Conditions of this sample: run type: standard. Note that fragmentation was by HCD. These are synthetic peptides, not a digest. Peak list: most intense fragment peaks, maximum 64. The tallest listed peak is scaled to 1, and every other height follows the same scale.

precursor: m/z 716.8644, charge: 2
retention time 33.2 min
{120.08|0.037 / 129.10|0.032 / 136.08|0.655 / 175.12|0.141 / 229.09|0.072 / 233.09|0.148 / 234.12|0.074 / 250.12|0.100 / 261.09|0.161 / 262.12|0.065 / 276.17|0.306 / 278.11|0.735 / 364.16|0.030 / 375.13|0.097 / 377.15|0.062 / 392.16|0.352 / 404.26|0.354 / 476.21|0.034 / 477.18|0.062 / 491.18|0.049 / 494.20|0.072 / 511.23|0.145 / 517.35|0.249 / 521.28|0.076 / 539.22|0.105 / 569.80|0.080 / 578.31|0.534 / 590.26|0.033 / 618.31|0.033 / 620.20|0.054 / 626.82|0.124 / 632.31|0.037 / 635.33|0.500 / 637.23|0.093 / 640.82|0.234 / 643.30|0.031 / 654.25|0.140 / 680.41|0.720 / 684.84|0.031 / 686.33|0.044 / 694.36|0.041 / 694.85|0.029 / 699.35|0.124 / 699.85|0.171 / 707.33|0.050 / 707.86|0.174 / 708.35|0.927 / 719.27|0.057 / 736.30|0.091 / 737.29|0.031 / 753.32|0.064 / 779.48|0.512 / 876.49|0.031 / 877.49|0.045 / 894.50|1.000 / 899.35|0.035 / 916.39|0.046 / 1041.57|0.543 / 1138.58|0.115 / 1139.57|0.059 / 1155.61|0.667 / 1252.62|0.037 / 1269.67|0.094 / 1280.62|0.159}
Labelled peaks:
| m/z | ion |
|---|---|
| 175.12 | y1 |
| 276.17 | y2 |
| 404.26 | y3 |
| 517.35 | y4 |
| 680.41 | y5 |
| 779.48 | y6 |
| 894.50 | y7 |
| 1041.57 | y8 |
| 521.28 | y8 2+ |
| 1155.61 | y9 |
| 578.31 | y9 2+ |
| 1269.67 | y10 |
| 635.33 | y10 2+ |
| 278.11 | b2 |
| 392.16 | b3 |
| 539.22 | b4 |
| 654.25 | b5 |
| 753.32 | b6 |
| 916.39 | b7 |
| 876.49 | y7-H2O |
| 1138.58 | y9-NH3 |
| 569.80 | y9-NH3 2+ |
| 626.82 | y10-NH3 2+ |
| 261.09 | b2-NH3 |
| 375.13 | b3-NH3 |
| 637.23 | b5-NH3 |
| 736.30 | b6-NH3 |
| 899.35 | b7-NH3 |
| 250.12 | a2 |
| 364.16 | a3 |
| 511.23 | a4 |
| 707.86 | p-H2O 2+ |
| 708.35 | p-NH3 2+ |
| 229.09 | internal NN |
| 234.12 | internal NF-CO |
| 262.12 | internal NF |
| 377.15 | internal NFD |
| 476.21 | internal NFDV |
| 120.08 | Imm-F |
| 136.08 | Imm-Y |
Sequences that fit:
#1 YNNFDVYIKTR	very high
Modified residues: none | Calculated monoisotopic mass: 1431.7147 Da | Precursor error: -0.3 ppm | Bonds covered: 10 of 10